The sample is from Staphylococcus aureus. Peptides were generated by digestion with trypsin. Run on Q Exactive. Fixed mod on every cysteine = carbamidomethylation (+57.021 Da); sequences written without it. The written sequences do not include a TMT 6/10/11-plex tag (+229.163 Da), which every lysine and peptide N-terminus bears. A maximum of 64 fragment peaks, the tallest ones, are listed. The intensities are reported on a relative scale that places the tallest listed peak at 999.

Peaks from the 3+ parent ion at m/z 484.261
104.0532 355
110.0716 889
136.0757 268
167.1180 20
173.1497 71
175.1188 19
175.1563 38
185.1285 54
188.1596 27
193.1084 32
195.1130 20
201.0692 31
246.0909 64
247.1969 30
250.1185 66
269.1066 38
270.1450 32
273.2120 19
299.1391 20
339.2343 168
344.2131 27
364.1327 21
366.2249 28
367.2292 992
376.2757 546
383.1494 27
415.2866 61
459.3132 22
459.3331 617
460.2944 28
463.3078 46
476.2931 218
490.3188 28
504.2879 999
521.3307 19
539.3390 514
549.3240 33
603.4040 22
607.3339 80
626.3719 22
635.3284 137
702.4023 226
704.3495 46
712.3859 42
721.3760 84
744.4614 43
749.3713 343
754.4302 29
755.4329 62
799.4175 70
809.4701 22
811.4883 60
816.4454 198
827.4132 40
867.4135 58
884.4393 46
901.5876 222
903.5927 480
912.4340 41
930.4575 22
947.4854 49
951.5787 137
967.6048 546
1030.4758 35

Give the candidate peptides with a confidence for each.
HHMNYYK [secure, 99%]

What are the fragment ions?
376.2757 y1; 539.3390 y2; 702.4023 y3; 816.4454 y4; 947.4854 y5; 367.2292 b1; 504.2879 b2; 635.3284 b3; 749.3713 b4; 912.4340 b5; 521.3307 y2-H2O; 799.4175 y4-NH3; 930.4575 y5-NH3; 339.2343 a1; 476.2931 a2; 607.3339 a3; 721.3760 a4; 884.4393 a5; 246.0909 int. MN; 269.1066 int. HM; 383.1494 int. HMN; 104.0532 Imm-M; 110.0716 Imm-H; 136.0757 Imm-Y